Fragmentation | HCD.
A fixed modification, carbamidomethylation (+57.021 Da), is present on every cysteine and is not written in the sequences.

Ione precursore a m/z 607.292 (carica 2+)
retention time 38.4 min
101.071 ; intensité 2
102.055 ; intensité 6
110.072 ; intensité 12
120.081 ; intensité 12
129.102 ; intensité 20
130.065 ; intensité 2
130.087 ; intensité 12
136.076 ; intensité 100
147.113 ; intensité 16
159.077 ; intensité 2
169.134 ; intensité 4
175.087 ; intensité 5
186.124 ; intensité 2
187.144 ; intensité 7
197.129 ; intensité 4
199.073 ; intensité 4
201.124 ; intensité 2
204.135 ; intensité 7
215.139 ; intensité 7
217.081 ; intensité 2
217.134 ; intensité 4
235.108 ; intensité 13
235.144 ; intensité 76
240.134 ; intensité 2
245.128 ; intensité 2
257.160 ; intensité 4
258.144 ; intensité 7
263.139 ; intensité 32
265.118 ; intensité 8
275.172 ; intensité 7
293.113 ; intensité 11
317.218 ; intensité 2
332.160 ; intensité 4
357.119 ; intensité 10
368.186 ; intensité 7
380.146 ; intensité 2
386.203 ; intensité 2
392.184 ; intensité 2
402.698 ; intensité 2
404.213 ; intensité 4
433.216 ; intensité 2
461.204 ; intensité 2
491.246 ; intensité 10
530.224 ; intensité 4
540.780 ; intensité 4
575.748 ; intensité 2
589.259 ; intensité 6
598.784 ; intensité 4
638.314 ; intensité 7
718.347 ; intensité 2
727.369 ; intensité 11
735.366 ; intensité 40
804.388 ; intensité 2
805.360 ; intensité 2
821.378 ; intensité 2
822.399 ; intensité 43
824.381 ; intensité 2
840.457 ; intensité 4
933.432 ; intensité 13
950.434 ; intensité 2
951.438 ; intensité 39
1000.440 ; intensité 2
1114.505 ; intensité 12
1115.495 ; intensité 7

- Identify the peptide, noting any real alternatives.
  VYESPFSEQK
Confidence in the match: 99%

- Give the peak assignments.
  101.07: imm(Q) | 102.06: imm(E) | 120.08: imm(F) | 129.10: y1-H2O | 130.09: y1-NH3 | 136.08: imm(Y) | 147.11: y1 | 199.07: int(ES-H2O) | 217.08: int(ES) | 235.11: int(FS) | 235.14: a2 | 245.13: b2-H2O | 257.16: y2-H2O | 258.14: y2-NH3 | 263.14: b2 | 265.12: int(YE-CO) | 275.17: y2 | 293.11: int(YE) | 332.16: int(SPF) | 368.19: y6^2+ | 380.15: int(YES) | 386.20: y3-H2O | 392.18: b3 | 402.70: y7-H2O^2+ | 404.21: y3 | 461.20: b4-H2O | 491.25: y4 | 589.26: int(PFSEQ) | 638.31: y5 | 718.35: y6-NH3 | 735.37: y6 | 804.39: y7-H2O | 822.40: y7 | 933.43: y8-H2O | 951.44: y8 | 1114.51: y9

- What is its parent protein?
  Glycine dehydrogenase (decarboxylating), mitochondrial (GLDC, P23378), residues 1007 to 1016.